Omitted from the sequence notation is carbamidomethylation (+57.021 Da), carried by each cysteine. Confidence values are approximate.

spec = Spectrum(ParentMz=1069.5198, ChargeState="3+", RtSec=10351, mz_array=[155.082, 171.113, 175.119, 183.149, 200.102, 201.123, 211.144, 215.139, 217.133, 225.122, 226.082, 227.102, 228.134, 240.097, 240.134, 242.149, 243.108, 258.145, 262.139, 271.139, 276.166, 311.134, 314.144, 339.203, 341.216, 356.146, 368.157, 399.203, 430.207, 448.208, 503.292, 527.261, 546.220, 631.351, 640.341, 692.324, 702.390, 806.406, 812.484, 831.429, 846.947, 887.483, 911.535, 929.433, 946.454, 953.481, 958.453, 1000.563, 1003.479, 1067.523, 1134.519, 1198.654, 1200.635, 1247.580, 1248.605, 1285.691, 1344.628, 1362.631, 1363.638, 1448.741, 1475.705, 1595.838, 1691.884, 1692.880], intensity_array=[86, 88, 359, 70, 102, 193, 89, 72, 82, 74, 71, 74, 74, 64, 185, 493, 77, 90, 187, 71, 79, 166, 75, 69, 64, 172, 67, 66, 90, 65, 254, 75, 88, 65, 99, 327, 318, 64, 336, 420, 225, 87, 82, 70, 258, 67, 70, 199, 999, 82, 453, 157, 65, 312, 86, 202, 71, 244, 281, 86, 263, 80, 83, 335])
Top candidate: GLSISGEGGAFEQQAAGAVLDLMGDEAQNLTR with an M+1 precursor (0.90)
Chemical formula: C134H217N39O50S
Intensity explained: 50%
Bond coverage: 13 of 31
From protein: ATP-dependent RNA helicase DDX54 (DDX54, Q8TDD1)
Protein positions: 694-725
Organism: Homo sapiens
Precursor neutral mass: 3205.538 Da (M+1 peak)
Identified fragments: b2 171.11, y1 175.12, internal-QA 200.10, internal-LS 201.12, internal-LT 215.14, internal-NL 228.13, b3-H2O 240.13, internal-QN 243.11, b3 258.15, internal-QAA 271.14, y2 276.17, internal-AQN 314.14, internal-GAVL 341.22, y4 503.29, y5 631.35, y6 702.39, y7 831.43, y8-NH3 929.43, y8 946.45, b11-H2O 958.45, y9 1003.48, y10 1134.52, y12 1362.63, y12 iso1 1363.64, y13 1475.71

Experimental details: In terms of species, the sample is from Homo sapiens. Recorded for this sample: strain: HEK-293; material: cells. Cleavage enzyme: trypsin. Fragmentation was carried out by HCD.